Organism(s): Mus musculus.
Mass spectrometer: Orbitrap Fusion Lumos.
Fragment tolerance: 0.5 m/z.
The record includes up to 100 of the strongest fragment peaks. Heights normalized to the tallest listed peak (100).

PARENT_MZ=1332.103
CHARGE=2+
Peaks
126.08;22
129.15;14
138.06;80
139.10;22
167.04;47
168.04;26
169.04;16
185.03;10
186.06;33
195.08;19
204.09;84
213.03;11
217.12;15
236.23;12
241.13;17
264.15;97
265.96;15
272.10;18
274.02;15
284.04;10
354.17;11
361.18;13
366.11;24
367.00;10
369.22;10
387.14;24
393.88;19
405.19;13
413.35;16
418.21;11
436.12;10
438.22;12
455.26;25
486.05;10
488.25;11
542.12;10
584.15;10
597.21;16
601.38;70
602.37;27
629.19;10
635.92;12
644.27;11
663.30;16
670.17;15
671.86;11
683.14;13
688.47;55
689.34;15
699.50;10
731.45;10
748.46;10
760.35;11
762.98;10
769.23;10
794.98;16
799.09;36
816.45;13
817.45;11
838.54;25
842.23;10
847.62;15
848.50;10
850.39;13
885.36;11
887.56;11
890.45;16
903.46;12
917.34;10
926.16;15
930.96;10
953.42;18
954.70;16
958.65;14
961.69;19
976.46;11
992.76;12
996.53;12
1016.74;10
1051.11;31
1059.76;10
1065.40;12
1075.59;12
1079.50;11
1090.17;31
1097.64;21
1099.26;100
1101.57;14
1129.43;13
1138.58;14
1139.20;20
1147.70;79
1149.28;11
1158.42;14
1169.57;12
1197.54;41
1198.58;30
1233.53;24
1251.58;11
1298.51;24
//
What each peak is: no ion series assigned
Assignment: not identified
Neutral mass: 2662.191 Da